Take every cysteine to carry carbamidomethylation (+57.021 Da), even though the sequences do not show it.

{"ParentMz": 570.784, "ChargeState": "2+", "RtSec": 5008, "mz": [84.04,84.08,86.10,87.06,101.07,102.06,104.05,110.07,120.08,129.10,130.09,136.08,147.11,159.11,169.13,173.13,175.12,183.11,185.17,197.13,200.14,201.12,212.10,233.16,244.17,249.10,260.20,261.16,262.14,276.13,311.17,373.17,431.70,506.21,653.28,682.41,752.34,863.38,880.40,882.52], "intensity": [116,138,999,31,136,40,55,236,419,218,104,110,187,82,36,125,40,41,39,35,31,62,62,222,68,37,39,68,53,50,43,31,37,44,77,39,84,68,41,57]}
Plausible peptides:
  IFQVFDEDK	near certain
Species: Nematostella vectensis; Residues the ladder does not order: I1-F2, D6-E7
Explained peaks: [(84.04, "immonium E-H2O"), (84.08, "immonium K-NH3"), (86.10, "immonium L/I"), (101.07, "immonium Q"), (102.06, "immonium E"), (120.08, "immonium F"), (129.10, "y1-H2O"), (130.09, "y1-NH3"), (147.11, "y1"), (233.16, "a2"), (261.16, "b2"), (262.14, "y2"), (276.13, "internal FQ"), (373.17, "y3-H2O"), (431.70, "y7-H2O++"), (506.21, "y4"), (653.28, "y5"), (752.34, "y6"), (863.38, "y7-NH3"), (880.40, "y7")]

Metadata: Source species: Nematostella vectensis. The peptides result from digestion with trypsin. The measurements used Q Exactive as the mass spectrometer and HCD for fragmentation.